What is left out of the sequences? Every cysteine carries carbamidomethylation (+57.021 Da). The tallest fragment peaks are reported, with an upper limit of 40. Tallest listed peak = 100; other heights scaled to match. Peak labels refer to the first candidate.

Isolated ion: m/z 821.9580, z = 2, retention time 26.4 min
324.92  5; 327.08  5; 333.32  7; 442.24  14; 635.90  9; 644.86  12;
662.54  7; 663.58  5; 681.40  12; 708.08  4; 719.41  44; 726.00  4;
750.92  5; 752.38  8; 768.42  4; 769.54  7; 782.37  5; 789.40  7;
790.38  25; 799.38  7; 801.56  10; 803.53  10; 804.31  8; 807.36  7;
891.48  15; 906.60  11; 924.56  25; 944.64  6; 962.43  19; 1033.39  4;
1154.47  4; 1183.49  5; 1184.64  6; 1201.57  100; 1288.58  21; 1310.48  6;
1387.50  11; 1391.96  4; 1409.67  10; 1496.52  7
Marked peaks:
y3: 333.32
y7: 719.41
y8: 790.38
y9: 891.48
y10: 962.43
y11: 1033.39
y13: 1201.57
y14: 1288.58
y14^2: 644.86
y15: 1387.50
y16^2: 750.92
b5: 442.24
b8: 681.40
b9: 752.38
b11: 924.56
b16: 1409.67
y13-NH3: 1184.64
y14-H2O^2: 635.90
b11-H2O: 906.60
a4: 327.08
Candidates:
* AAIVSPAAATAGTEVVSK | secure
Formula: C71H123N19O25 | Monoisotopic mass: 1641.8938 Da | Precursor error: +4.7 ppm | Backbone bonds with an ion: 11 of 17 | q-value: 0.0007 | Organism: Trypanosoma brucei | Precursor neutral mass: 1641.901 Da | Order not fixed by the main ion series: P6-A7, G12-V15, S17-K18

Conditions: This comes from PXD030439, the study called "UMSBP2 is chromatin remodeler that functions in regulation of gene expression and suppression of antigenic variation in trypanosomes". The sample analysed here came from Trypanosoma brucei. Digested with trypsin. Fragmentation: CID; instrument: LTQ Orbitrap. The fragment scans are low resolution (about ±0.5 m/z).